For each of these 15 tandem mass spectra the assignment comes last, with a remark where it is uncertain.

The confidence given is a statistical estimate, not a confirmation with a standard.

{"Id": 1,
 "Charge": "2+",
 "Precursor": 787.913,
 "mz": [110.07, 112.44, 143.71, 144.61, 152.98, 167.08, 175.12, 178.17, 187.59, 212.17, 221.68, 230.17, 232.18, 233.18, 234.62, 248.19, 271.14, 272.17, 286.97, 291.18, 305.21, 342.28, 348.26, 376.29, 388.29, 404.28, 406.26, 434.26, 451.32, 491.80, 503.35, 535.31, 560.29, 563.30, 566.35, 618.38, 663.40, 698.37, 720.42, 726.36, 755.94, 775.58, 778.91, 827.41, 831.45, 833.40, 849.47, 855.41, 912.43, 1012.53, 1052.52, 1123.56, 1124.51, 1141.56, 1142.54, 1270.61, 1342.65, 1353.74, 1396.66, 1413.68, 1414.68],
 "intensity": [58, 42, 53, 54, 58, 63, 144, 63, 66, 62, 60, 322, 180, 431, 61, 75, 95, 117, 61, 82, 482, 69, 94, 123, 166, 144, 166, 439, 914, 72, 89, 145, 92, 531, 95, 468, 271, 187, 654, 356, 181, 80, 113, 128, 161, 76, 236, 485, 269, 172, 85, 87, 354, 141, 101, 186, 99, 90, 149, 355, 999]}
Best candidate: (tmtpro)-EEYEGPN(deam)K(tmtpro)
Posterior probability: 99%
Molecular formula: C57[13C]14H109N11[15N]4O24 | From protein: Splicing factor, proline- and glutamine-rich (Sfpq, Q8VIJ6)
Ions assigned: 305.21 -> cleaved tag, 406.26 -> a1, 434.26 -> b1, 451.32 -> y1, 535.31 -> a2, 563.30 -> b2, 566.35 -> y2, 663.40 -> y3, 698.37 -> a3, 720.42 -> y4, 726.36 -> b3, 778.91 -> prec-H2O++, 827.41 -> a4, 831.45 -> y5-H2O, 849.47 -> y5, 855.41 -> b4, 912.43 -> b5, 1012.53 -> y6, 1123.56 -> y7-H2O, 1124.51 -> b7, 1141.56 -> y7

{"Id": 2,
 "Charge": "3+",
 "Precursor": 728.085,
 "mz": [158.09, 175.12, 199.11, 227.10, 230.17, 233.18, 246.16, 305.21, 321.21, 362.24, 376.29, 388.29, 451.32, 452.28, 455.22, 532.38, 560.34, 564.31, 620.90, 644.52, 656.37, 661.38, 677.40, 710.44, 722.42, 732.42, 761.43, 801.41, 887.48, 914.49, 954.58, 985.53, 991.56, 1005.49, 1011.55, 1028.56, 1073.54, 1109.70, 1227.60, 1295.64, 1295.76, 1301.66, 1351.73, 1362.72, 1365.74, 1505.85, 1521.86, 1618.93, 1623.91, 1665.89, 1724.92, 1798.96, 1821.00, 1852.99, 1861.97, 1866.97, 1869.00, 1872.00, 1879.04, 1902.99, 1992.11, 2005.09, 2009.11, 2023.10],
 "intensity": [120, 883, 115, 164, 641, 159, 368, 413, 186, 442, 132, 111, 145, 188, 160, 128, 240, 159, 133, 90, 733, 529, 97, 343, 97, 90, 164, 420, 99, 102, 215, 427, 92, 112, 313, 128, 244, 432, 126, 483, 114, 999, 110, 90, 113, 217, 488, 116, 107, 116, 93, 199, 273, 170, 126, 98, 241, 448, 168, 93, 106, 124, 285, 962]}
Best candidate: (tmtpro)-GPTTPEADK(tmtpro)IFLER
Posterior probability: 99%
Molecular formula: C86[13C]14H162N20[15N]4O29 | From protein: Glutamate dehydrogenase 1, mitochondrial (Glud1, P26443) | Specificity: one end was not made by the enzyme
Ions assigned: 158.09 -> y1-NH3, 175.12 -> y1, 305.21 -> cleaved tag, 362.24 -> b1, 560.34 -> b3, 564.31 -> y4, 661.38 -> b4, 677.40 -> y5, 761.43 -> y10++, 887.48 -> b6, 1073.54 -> b8, 1109.70 -> y6, 1295.76 -> y8, 1505.85 -> b9, 1521.86 -> y10, 1618.93 -> b10, 1821.00 -> y13

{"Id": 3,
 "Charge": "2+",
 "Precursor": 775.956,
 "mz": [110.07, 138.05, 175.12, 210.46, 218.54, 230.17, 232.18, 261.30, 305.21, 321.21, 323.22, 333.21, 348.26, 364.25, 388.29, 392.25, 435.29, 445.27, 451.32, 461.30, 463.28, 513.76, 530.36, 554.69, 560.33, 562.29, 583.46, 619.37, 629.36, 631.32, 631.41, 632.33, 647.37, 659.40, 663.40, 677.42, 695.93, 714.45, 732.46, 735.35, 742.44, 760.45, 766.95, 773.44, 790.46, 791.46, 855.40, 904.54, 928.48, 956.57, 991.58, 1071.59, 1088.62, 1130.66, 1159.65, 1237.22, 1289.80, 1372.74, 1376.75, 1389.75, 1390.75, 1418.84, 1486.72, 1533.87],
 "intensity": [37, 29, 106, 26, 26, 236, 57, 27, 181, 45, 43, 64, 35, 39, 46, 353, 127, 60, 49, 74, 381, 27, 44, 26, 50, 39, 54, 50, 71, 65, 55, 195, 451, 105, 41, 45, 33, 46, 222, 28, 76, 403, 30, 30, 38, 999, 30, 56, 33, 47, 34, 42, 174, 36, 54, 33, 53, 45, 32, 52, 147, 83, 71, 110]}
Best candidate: (tmtpro)-SAPSIPK(tmtpro)EN
Posterior probability: 99%
Molecular formula: C56[13C]14H117N13[15N]4O21 | From protein: Malate dehydrogenase, cytoplasmic (Mdh1, P14152) | Specificity: one end was not made by the enzyme
Ions assigned: 305.21 -> cleaved tag, 364.25 -> a1, 392.25 -> b1, 435.29 -> a2, 445.27 -> b2-H2O, 463.28 -> b2, 530.36 -> int. PK(tmtpro), 560.33 -> b3, 619.37 -> a4, 629.36 -> b4-H2O, 647.37 -> b4, 659.40 -> int. PK(tmtpro)E, 732.46 -> a5, 742.44 -> b5-H2O, 760.45 -> b5, 766.95 -> prec-H2O++, 773.44 -> y4-H2O, 791.46 -> y4, 904.54 -> y5, 956.57 -> int. PSIPK(tmtpro)E, 991.58 -> y6, 1071.59 -> y7-NH3, 1088.62 -> y7, 1159.65 -> y8, 1289.80 -> b7, 1418.84 -> b8

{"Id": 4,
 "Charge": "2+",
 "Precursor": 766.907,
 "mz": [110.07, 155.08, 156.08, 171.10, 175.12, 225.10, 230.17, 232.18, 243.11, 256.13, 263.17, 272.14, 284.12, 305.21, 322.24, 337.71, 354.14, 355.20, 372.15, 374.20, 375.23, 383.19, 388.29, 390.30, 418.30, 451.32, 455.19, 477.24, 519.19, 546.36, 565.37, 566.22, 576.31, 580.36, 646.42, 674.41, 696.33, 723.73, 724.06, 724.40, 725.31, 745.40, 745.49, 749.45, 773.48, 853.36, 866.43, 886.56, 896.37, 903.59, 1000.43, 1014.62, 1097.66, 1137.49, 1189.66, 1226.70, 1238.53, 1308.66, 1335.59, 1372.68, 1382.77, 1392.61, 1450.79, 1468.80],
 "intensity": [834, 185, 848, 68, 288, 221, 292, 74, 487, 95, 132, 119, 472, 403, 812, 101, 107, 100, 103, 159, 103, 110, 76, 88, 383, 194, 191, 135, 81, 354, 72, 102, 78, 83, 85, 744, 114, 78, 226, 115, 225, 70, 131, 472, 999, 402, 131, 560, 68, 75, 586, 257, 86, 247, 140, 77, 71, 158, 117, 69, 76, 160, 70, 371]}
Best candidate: (tmtpro)-LQQVLQM(ox)ESH
Posterior probability: 99%
Molecular formula: C59[13C]7H110N16[15N]2O21S | From protein: Importin subunit beta-1 (Kpnb1, P70168) | Specificity: one end was not made by the enzyme
Ions assigned: 110.07 -> imm H, 156.08 -> y1, 225.10 -> y2-H2O, 243.11 -> y2, 305.21 -> cleaved tag, 354.14 -> y3-H2O, 372.15 -> y3, 390.30 -> a1, 418.30 -> b1, 455.19 -> y4-CH4SO, 519.19 -> y4, 546.36 -> b2, 646.42 -> a3, 674.41 -> b3, 696.33 -> y6-CH4SO, 745.49 -> a4, 773.48 -> b4, 886.56 -> b5, 1014.62 -> b6, 1097.66 -> b7-CH4SO, 1226.70 -> b8-CH4SO

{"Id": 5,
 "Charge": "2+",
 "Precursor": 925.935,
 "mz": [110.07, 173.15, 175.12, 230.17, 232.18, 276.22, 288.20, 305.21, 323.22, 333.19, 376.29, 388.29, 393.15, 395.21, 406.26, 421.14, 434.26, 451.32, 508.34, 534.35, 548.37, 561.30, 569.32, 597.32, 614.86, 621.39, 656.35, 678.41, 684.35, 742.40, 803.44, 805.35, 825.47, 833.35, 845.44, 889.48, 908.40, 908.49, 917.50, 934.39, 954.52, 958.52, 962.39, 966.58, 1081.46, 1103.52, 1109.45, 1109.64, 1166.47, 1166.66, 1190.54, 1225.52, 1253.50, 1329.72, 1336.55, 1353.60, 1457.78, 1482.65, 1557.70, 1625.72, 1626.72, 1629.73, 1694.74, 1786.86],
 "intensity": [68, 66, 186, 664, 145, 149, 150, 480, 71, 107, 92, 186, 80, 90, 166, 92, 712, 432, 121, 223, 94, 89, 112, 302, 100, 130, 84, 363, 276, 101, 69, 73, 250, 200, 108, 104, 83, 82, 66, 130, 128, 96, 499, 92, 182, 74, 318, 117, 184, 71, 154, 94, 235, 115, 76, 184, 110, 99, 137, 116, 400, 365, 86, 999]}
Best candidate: [+304.2071]-EYSC[+45.9877]EFGSM[+15.9949]K[+304.2071]
Posterior probability: 90%
From protein: Solute carrier family 25 member 3 (Slc25a3, Q8VEM8)
Ions assigned: 305.21 -> cleaved tag, 406.26 -> a1, 434.26 -> b1, 451.32 -> y1, 534.35 -> y2-CH4SO, 569.32 -> a2, 597.32 -> b2, 621.39 -> y3-CH4SO, 656.35 -> a3, 678.41 -> y4-CH4SO, 684.35 -> b3, 742.40 -> y4, 805.35 -> a4, 825.47 -> y5-CH4SO, 833.35 -> b4, 889.48 -> y5, 934.39 -> a5, 954.52 -> y6-CH4SO, 962.39 -> b5, 1081.46 -> a6, 1103.52 -> y7-CH4SO, 1109.45 -> b6, 1166.47 -> b7, 1190.54 -> y8-CH4SO, 1225.52 -> a8, 1253.50 -> b8, 1353.60 -> y9-CH4SO

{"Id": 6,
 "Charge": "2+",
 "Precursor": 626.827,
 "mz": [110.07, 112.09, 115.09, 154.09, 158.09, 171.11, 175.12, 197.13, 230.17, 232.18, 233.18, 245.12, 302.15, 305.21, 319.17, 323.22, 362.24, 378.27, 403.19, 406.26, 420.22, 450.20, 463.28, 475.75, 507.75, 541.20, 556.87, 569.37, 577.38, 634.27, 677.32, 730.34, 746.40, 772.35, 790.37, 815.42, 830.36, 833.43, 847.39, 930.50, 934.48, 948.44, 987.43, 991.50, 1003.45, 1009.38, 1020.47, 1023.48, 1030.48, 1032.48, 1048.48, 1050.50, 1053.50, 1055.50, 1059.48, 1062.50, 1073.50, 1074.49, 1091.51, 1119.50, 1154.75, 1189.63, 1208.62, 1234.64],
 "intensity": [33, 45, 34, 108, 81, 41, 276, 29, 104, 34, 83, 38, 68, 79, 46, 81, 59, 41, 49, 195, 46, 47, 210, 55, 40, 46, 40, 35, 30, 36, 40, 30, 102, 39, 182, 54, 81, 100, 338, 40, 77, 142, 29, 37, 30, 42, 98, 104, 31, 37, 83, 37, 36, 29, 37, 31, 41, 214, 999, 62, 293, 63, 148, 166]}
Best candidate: (tmtpro)-TGP(ox)P(ox)GSTGSR
Posterior probability: 75%
Ions assigned: 112.09 -> imm R-NH3, 158.09 -> y1-NH3, 175.12 -> y1, 245.12 -> y2-NH3, 302.15 -> y3-NH3, 305.21 -> cleaved tag, 319.17 -> y3, 378.27 -> a1, 403.19 -> y4-NH3, 406.26 -> b1, 420.22 -> y4, 463.28 -> b2, 677.32 -> y7, 746.40 -> b5, 772.35 -> y8-H2O, 790.37 -> y8, 815.42 -> b6-H2O, 830.36 -> y9-NH3, 833.43 -> b6, 847.39 -> y9, 934.48 -> b7, 991.50 -> b8

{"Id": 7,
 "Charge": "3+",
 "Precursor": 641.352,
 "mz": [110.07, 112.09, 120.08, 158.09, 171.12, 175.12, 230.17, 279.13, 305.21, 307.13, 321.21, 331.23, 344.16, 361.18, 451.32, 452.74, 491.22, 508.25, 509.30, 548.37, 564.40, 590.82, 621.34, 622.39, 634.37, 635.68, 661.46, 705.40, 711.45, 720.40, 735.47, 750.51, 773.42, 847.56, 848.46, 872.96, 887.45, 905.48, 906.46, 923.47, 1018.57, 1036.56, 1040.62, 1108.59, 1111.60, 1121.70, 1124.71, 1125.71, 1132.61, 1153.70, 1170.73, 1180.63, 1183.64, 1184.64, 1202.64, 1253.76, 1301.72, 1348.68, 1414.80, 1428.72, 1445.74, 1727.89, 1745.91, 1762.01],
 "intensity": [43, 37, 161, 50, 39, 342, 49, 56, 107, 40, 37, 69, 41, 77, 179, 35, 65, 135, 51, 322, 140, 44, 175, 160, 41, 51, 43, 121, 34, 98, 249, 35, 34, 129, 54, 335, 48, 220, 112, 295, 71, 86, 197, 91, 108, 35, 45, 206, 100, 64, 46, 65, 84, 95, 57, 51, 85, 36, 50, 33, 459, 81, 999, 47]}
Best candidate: (tmtpro)-RP(ox)SENLGQVLFGER
Posterior probability: 55%
Ions assigned: 112.09 -> imm R-NH3, 120.08 -> imm F, 158.09 -> y1-NH3, 175.12 -> y1, 305.21 -> cleaved tag, 344.16 -> y3-NH3, 361.18 -> y3, 452.74 -> b5++, 491.22 -> y4-NH3, 508.25 -> y4, 621.34 -> y5, 720.40 -> y6, 773.42 -> b4-NH3, 848.46 -> y7, 887.45 -> b5-NH3, 905.48 -> y8, 1018.57 -> y9, 1132.61 -> y10, 1184.64 -> b8-H2O, 1202.64 -> b8, 1301.72 -> b9, 1348.68 -> y12, 1414.80 -> b10

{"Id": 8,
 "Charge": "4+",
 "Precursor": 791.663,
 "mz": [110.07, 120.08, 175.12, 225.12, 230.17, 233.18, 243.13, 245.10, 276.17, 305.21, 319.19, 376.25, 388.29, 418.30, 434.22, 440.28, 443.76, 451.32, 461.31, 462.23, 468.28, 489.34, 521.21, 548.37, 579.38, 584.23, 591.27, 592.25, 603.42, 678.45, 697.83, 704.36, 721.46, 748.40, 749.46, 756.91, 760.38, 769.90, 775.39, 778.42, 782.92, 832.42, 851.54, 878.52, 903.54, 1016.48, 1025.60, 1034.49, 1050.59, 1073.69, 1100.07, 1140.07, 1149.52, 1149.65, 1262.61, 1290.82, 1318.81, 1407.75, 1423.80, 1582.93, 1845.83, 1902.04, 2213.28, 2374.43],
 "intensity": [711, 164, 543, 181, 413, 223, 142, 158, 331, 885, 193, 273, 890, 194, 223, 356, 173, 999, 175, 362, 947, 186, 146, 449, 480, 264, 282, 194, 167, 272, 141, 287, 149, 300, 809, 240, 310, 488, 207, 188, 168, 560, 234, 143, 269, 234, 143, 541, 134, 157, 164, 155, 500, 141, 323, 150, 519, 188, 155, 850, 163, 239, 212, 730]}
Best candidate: (tmtpro)-YPALHK(tmtpro)PENQDIDW(ox)GALEGETR
Posterior probability: 90%
Molecular formula: C128[13C]14H217N33[15N]4O44 | From protein: Plastin-2 (Lcp1, Q61233)
Ions assigned: 110.07 -> imm H, 175.12 -> y1, 276.17 -> y2, 305.21 -> cleaved tag, 443.76 -> b5++, 462.23 -> y4, 468.28 -> b1, 584.23 -> int. PENQD, 591.27 -> y5, 704.36 -> y6, 721.46 -> a4, 749.46 -> b4, 775.39 -> y7, 832.42 -> y8, 851.54 -> int. PALHK(tmtpro), 1016.48 -> y9-H2O, 1034.49 -> y9, 1149.52 -> y10, 1262.61 -> y11, 1290.82 -> a6, 1318.81 -> b6, 1845.83 -> y16, 1902.04 -> b11

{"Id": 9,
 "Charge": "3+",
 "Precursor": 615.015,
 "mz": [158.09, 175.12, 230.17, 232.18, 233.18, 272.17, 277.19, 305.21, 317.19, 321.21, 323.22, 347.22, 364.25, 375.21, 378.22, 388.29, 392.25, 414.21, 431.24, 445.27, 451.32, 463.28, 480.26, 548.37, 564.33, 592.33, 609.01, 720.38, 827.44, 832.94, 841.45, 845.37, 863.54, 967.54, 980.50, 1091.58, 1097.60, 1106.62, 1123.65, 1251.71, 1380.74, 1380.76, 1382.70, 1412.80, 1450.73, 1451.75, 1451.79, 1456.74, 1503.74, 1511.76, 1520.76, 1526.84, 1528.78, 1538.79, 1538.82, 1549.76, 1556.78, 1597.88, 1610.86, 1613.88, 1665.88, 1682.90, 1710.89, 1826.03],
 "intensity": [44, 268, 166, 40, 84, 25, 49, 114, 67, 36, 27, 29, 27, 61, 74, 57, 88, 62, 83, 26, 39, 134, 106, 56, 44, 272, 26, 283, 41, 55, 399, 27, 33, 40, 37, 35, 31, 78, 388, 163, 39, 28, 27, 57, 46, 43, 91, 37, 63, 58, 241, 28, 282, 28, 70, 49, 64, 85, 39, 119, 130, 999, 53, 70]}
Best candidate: (tmtpro)-SAEQPYK(tmtpro)NAAR
Posterior probability: 99%
Molecular formula: C68[13C]14H133N19[15N]4O24 | From protein: NADH dehydrogenase [ubiquinone] iron-sulfur protein 5 (Ndufs5, Q99LY9) | Specificity: one end was not made by the enzyme
Ions assigned: 158.09 -> y1-NH3, 175.12 -> y1, 305.21 -> cleaved tag, 317.19 -> y3, 364.25 -> a1, 392.25 -> b1, 414.21 -> y4-NH3, 431.24 -> y4, 445.27 -> b2-H2O, 463.28 -> b2, 564.33 -> a3, 592.33 -> b3, 609.01 -> prec-H2O+++, 720.38 -> b4, 863.54 -> y5, 980.50 -> b6, 1106.62 -> y7-NH3, 1123.65 -> y7, 1251.71 -> y8, 1380.76 -> y9, 1412.80 -> b7, 1451.79 -> y10, 1526.84 -> b8, 1597.88 -> b9

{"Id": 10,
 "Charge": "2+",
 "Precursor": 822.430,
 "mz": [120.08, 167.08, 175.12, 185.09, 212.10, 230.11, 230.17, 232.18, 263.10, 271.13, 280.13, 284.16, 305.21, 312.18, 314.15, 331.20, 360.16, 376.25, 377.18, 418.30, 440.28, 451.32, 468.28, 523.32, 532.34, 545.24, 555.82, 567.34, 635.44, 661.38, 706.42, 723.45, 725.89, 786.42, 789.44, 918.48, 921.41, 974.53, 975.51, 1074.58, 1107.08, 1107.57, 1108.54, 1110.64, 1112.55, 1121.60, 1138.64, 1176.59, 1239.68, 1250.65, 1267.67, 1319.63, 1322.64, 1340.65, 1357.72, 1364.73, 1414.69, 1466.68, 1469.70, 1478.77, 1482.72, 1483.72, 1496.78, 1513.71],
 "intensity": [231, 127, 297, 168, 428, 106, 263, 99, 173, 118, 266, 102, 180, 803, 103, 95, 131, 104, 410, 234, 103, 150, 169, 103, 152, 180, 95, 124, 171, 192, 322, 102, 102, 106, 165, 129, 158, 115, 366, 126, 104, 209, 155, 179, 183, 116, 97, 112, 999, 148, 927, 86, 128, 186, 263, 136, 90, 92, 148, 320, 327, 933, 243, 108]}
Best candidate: (tmtpro)-YVRPGGGFEPNF
Posterior probability: 99%
Molecular formula: C71[13C]7H111N17[15N]2O20 | From protein: Glutathione peroxidase 1 (Gpx1, P11352) | Specificity: one end was not made by the enzyme
Ions assigned: 120.08 -> imm F, 212.10 -> int. PGG, 263.10 -> y2-NH3, 280.13 -> y2, 305.21 -> cleaved tag, 360.16 -> y3-NH3, 377.18 -> y3, 440.28 -> a1, 468.28 -> b1, 545.24 -> int. PGGGFE, 567.34 -> b2, 706.42 -> b3-NH3, 723.45 -> b3, 921.41 -> y9, 974.53 -> b7-NH3, 1110.64 -> a8, 1121.60 -> b8-NH3, 1138.64 -> b8, 1176.59 -> y11, 1239.68 -> a9, 1250.65 -> b9-NH3, 1267.67 -> b9, 1364.73 -> b10, 1478.77 -> b11

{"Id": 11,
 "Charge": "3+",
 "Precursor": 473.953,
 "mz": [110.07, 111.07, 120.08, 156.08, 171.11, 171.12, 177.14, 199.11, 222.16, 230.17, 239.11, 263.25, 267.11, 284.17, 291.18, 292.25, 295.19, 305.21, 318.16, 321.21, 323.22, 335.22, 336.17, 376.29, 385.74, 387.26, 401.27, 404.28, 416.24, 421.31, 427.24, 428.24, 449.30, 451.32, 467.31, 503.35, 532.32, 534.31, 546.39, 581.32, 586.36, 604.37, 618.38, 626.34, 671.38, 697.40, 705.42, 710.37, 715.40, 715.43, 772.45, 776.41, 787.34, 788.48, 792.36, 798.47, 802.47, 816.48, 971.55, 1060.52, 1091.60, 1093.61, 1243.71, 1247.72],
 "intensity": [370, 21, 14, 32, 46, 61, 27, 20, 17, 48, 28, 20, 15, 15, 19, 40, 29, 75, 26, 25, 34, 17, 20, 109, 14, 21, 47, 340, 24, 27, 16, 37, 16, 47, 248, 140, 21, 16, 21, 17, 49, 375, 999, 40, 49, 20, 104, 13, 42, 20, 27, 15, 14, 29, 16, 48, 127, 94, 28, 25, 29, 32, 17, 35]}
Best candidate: (tmtpro)-VVDPTH(ox)K(tmtpro)
Posterior probability: 90%
Molecular formula: C51[13C]14H108N12[15N]4O18
Ions assigned: 110.07 -> imm H, 111.07 -> imm H M+1, 171.11 -> int. PT-CO, 199.11 -> int. PT, 305.21 -> cleaved tag, 376.29 -> a1, 404.28 -> b1, 451.32 -> y1, 503.35 -> b2, 586.36 -> y2-H2O, 604.37 -> y2, 618.38 -> b3, 705.42 -> y3, 715.43 -> b4, 788.48 -> a5, 798.47 -> b5-H2O, 802.47 -> y4, 816.48 -> b5

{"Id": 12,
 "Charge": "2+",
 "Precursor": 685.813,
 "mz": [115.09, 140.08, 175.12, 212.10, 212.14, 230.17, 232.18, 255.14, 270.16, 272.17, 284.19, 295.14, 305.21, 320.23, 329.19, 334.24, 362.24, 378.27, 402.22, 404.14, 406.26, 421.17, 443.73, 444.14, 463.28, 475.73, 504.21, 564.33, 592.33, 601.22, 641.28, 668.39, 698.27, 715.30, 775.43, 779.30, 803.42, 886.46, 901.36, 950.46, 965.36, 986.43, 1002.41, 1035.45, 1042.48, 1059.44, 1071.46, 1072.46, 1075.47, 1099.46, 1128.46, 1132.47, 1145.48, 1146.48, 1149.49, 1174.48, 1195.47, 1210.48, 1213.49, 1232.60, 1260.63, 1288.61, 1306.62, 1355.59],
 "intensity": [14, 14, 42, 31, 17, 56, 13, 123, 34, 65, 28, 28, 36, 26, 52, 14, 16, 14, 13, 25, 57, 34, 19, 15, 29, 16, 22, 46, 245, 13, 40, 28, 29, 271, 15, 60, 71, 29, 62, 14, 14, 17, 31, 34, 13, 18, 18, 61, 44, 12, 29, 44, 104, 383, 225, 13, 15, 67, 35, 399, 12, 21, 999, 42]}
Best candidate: [+304.2071]-TGEPNM[+15.9949]C[+45.9877]PR
Posterior probability: 90%
From protein: Cysteine-rich protein 2 (Crip2, Q9DCT8)
Ions assigned: 175.12 -> y1, 255.14 -> y2-NH3, 272.17 -> y2, 305.21 -> cleaved tag, 378.27 -> a1, 404.14 -> y3-NH3, 406.26 -> b1, 421.17 -> y3, 463.28 -> b2, 504.21 -> y4-CH4SO, 564.33 -> a3, 592.33 -> b3, 715.30 -> y6-CH4SO, 775.43 -> a5, 779.30 -> y6, 803.42 -> b5, 886.46 -> b6-CH4SO, 901.36 -> y8-CH4SO, 950.46 -> b6, 965.36 -> y8, 1035.45 -> b7-CH4SO, 1071.46 -> a7, 1099.46 -> b7

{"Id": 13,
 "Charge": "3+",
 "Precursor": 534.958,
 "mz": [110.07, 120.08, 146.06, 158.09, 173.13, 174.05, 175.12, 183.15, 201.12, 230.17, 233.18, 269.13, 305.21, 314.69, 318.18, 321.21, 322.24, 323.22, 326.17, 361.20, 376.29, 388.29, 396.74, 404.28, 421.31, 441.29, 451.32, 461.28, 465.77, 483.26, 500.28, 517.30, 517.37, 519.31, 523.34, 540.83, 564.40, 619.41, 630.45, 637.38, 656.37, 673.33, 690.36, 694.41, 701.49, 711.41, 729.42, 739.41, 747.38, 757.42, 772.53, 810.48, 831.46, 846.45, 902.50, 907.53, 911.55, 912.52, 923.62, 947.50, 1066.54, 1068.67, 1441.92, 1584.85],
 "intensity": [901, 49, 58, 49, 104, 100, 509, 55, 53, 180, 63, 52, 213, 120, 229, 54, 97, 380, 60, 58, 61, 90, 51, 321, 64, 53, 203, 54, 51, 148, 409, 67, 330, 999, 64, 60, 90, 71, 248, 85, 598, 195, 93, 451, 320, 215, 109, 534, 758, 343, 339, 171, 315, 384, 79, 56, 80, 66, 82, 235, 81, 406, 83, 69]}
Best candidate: (tmtpro)-VDHTVGW(kyn)PLDR
Posterior probability: 90%
Molecular formula: C65[13C]7H112N18[15N]2O21 | From protein: Electron transfer flavoprotein-ubiquinone oxidoreductase, mitochondrial (Etfdh, Q921G7)
Ions assigned: 110.07 -> imm H, 158.09 -> y1-NH3, 173.13 -> int. TV-CO, 175.12 -> y1, 201.12 -> int. TV, 305.21 -> cleaved tag, 326.17 -> int. PLD, 376.29 -> a1, 404.28 -> b1, 483.26 -> y4-NH3, 500.28 -> y4, 519.31 -> b2, 656.37 -> b3, 673.33 -> y5-NH3, 690.36 -> y5, 729.42 -> a4, 739.41 -> b4-H2O, 747.38 -> y6, 757.42 -> b4, 846.45 -> y7, 947.50 -> y8, 1066.54 -> y9-H2O

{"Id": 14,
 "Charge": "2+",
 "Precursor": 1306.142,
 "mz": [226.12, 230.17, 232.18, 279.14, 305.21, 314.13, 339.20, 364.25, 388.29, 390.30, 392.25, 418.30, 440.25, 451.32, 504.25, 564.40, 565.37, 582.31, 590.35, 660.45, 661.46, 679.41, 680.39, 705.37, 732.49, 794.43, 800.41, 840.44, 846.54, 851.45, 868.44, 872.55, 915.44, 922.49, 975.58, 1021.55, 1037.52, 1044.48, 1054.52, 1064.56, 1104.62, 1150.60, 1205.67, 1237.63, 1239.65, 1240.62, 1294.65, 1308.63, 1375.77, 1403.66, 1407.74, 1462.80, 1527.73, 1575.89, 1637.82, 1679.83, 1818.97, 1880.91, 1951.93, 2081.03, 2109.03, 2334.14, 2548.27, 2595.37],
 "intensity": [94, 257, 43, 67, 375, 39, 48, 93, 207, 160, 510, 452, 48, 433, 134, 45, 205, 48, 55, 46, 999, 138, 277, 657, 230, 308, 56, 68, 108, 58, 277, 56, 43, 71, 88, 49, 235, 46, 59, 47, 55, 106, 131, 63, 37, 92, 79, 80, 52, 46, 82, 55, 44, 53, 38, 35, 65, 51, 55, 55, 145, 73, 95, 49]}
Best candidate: [+304.2071]-SPTDYPVEDAFC[+45.9877]K[+304.2071]PQLM[+15.9949]
Posterior probability: 55%
Also possible: [+304.2071]-SPTDYPVEDAFC[+45.9877]K[+304.2071]P[+15.9949]QLM, 25%
These differ only in where the modification sits.
Ions assigned, taking the likeliest candidate: 279.14 -> y2, 305.21 -> cleaved tag, 314.13 -> int. PTD, 339.20 -> int. PQL, 364.25 -> a1, 392.25 -> b1, 440.25 -> y4-CH4SO, 504.25 -> y4, 590.35 -> b3, 705.37 -> b4, 800.41 -> int. AFC[+45.9877]K[+304.2071], 840.44 -> a5, 868.44 -> b5, 872.55 -> y5-CH4SO, 1021.55 -> y6-CH4SO, 1054.52 -> b13++, 1064.56 -> b7, 1239.65 -> y8-CH4SO, 1308.63 -> b9

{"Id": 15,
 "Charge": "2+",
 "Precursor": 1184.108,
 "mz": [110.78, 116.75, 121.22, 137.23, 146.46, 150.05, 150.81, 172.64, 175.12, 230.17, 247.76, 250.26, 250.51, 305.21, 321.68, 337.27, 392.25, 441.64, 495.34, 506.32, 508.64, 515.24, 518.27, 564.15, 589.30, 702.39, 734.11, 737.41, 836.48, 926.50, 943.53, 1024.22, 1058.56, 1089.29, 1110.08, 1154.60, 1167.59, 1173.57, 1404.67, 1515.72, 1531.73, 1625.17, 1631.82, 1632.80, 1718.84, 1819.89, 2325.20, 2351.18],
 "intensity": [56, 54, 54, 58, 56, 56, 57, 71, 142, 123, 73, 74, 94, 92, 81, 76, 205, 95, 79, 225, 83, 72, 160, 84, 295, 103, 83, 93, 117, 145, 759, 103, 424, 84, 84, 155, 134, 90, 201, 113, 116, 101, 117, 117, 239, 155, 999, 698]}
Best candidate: (tmtpro)-SRTSVQ(deam)TEDDQLIAGQSAR
Posterior probability: 85%
Molecular formula: C90[13C]7H164N28[15N]2O38
Ions assigned: 175.12 -> y1, 305.21 -> cleaved tag, 392.25 -> b1, 518.27 -> y5, 589.30 -> y6, 702.39 -> y7, 926.50 -> y9-NH3, 943.53 -> y9, 1058.56 -> y10, 1173.57 -> y11, 1718.84 -> y16, 1819.89 -> y17

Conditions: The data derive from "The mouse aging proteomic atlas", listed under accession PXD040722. The biological source of the sample is Mus musculus. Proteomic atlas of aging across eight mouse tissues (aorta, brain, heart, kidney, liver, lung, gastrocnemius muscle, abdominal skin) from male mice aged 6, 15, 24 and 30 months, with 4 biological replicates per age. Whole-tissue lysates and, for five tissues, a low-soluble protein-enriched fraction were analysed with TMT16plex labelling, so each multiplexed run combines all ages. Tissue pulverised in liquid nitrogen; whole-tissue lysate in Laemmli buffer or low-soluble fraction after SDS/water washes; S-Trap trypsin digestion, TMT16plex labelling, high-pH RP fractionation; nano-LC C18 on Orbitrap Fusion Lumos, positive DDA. Peptides were generated by digestion with trypsin. Data acquired on Orbitrap Fusion Lumos.